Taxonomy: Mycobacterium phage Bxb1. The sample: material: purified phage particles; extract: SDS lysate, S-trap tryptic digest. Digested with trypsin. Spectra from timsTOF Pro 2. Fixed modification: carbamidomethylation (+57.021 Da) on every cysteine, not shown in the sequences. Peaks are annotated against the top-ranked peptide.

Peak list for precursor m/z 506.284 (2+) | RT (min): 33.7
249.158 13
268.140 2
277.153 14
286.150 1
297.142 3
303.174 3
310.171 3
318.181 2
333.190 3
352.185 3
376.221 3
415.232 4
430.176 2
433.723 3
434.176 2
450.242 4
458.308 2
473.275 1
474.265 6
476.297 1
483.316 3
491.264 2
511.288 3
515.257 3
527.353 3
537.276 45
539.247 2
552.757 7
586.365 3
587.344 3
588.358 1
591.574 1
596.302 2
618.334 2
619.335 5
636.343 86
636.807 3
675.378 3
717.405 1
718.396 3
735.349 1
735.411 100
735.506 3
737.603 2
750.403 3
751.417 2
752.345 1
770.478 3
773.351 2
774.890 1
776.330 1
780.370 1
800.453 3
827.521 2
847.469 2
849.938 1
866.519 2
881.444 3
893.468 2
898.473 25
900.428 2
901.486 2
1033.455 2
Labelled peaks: {"y2": 303.174, "y3": 450.242, "y4": 537.276, "y5": 636.343, "y6": 735.411, "y7": 898.473, "b2": 277.153, "b3": 376.221, "y2-NH3": 286.150, "y5-H2O": 618.334, "y6-H2O": 717.405, "y7-NH3": 881.444, "a2": 249.158}
Best match: LYVVSFQR (firm, 99%)
Modifications: none
Calculated mass: 1010.5549 Da
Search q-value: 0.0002
Observed mass: 1010.553 Da
Residues the ladder does not order: Q7-R8